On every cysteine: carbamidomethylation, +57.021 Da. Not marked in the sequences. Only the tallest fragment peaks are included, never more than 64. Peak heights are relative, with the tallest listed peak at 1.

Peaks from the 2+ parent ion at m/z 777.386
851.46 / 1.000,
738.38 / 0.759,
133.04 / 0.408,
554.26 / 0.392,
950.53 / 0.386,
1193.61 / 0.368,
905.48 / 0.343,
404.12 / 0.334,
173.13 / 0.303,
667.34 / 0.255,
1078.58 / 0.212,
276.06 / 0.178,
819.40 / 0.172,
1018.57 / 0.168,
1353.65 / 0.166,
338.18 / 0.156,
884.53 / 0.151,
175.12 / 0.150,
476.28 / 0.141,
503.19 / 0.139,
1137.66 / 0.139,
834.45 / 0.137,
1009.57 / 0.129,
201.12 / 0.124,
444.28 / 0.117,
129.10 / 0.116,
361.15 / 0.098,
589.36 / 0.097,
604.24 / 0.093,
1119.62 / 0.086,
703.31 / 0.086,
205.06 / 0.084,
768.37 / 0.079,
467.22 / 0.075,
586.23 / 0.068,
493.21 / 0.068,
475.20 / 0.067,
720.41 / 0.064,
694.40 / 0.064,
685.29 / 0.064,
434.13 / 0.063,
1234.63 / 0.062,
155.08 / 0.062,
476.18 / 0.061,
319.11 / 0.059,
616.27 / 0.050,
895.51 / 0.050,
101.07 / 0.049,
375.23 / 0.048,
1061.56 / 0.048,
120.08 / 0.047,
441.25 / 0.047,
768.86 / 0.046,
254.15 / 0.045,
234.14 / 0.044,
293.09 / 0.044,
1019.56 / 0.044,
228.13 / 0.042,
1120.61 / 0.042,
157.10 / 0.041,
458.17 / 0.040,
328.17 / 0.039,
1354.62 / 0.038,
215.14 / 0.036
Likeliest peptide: SLCDQVIALSEYR
How sure: 0.99
Lower-ranked matches: none
Matched intensity: 67%
Bond coverage: 11 of 12
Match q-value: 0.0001
Neutral mass: 1552.757 Da
Residues whose order the peaks leave open: S1-L2
Labelled peaks:
  101.07 Q immonium
  133.04 C(cam) immonium
  173.13 a2
  175.12 y1
  201.12 b2
  228.13 int QV
  276.06 int CD
  338.18 y2
  361.15 b3
  404.12 int CDQ
  458.17 b4-H2O
  467.22 y3
  476.18 b4
  503.19 int CDQV
  554.26 y4
  586.23 b5-H2O
  604.24 b5
  667.34 y5
  685.29 b6-H2O
  703.31 b6
  738.38 y6
  768.37 precursor-H2O++
  851.46 y7
  950.53 y8
  1061.56 y9-NH3
  1078.58 y9
  1193.61 y10
  1353.65 y11

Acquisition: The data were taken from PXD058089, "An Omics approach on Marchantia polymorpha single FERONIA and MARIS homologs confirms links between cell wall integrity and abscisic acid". Taxonomy: Marchantia polymorpha. The sample: run type: fraction series; material: thallus with rhizoids; pooled conditions: Tak-1, Tak-2, Mpfer-1, Mpmri-1; extract: strong cation exchange fractionation; fraction: SCX fraction 7. The digesting enzyme was trypsin. Spectra were acquired by HCD fragmentation; the instrument was Q Exactive Plus.